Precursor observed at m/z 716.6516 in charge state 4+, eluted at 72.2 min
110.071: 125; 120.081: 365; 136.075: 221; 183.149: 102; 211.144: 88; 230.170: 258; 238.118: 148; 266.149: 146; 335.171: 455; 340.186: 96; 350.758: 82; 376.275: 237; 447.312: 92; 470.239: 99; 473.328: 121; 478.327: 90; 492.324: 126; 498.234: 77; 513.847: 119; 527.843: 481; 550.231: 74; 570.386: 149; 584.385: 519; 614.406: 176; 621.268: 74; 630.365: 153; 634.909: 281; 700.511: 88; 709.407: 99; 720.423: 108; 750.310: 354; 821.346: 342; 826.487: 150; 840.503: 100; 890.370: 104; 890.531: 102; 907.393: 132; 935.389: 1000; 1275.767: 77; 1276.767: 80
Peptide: [TMT6plex]-TLEGPVPLEVIVIDQNDNRPIFR
Estimated confidence: tentative, 60%
What each peak is:
110.071: 125 <?>; 120.081: 365 <immonium F>; 136.075: 221 <?>; 183.149: 102 <?>; 211.144: 88 <?>; 230.170: 258 <intact tag>; 238.118: 148 <?>; 266.149: 146 <?>; 335.171: 455 <?>; 340.186: 96 <?>; 350.758: 82 <?>; 376.275: 237 <?>; 447.312: 92 <?>; 470.239: 99 <?>; 473.328: 121 <?>; 478.327: 90 <?>; 492.324: 126 <?>; 498.234: 77 <?>; 513.847: 119 <?>; 527.843: 481 <?>; 550.231: 74 <?>; 570.386: 149 <?>; 584.385: 519 <?>; 614.406: 176 <?>; 621.268: 74 <?>; 630.365: 153 <b4>; 634.909: 281 <?>; 700.511: 88 <?>; 709.407: 99 <b5-H2O>; 720.423: 108 <?>; 750.310: 354 <?>; 821.346: 342 <?>; 826.487: 150 <b6>; 840.503: 100 <?>; 890.370: 104 <?>; 890.531: 102 <?>; 907.393: 132 <?>; 935.389: 1000 <?>; 1275.767: 77 <?>; 1276.767: 80 <?>

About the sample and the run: The biological source of the sample is Mus musculus. The sample: strain: C57BL/6N; sex: male and female mixed in TMT set. Proteins were proteolysed with trypsin. Mass spectrometer Orbitrap Exploris 240, fragmentation HCD.